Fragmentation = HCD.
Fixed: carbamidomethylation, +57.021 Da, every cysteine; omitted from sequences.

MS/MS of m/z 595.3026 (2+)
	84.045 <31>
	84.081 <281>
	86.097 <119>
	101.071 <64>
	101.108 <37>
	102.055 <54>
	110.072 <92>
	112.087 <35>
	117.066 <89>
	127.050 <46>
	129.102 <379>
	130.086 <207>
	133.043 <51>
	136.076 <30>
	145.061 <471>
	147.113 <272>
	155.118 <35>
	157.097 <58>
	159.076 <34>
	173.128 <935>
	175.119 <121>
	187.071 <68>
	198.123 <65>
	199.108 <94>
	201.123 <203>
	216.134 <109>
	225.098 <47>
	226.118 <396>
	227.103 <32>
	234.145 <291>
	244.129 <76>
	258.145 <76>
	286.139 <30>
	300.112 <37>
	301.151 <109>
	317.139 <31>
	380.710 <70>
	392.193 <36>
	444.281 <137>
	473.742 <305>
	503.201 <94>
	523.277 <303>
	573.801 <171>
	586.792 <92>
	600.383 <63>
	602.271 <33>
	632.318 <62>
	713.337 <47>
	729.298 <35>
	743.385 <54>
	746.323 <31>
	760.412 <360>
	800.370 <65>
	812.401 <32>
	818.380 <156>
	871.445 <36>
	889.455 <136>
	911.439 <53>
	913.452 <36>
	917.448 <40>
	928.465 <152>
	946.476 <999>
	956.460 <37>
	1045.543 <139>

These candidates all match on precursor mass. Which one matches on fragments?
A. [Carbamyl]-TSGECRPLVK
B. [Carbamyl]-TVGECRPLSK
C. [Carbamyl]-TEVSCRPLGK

(B)
How many b and y ions does each candidate match? 4 for A, 16 for B and 4 for C.

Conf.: very high
Matched peaks: 147.113 y1 | 234.145 y2 | 444.281 y4 | 600.383 y5 | 760.412 y6 | 380.710 y6^2 | 889.455 y7 | 946.476 y8 | 473.742 y8^2 | 1045.543 y9 | 523.277 y9^2 | 145.061 b1 | 244.129 b2 | 301.151 b3 | 746.323 b6 | 956.460 b8 | 129.102 y1-18 | 130.086 y1-17 | 743.385 y6-17 | 871.445 y7-18 | 928.465 y8-18 | 226.118 b2-18 | 729.298 b6-17 | 117.066 a1 | 216.134 a2 | 586.792 precursor-17^2 | 157.097 VG internal | 159.076 GE-28 internal | 173.128 LS-28 internal | 187.071 GE internal | 201.123 LS internal | 286.139 VGE internal | 317.139 CR internal | 503.201 GECR internal | 84.045 immonium E-18 | 84.081 immonium K-17 | 86.097 immonium L/I | 101.108 immonium K | 102.055 immonium E | 112.087 immonium R-17 | 133.043 immonium C(cam)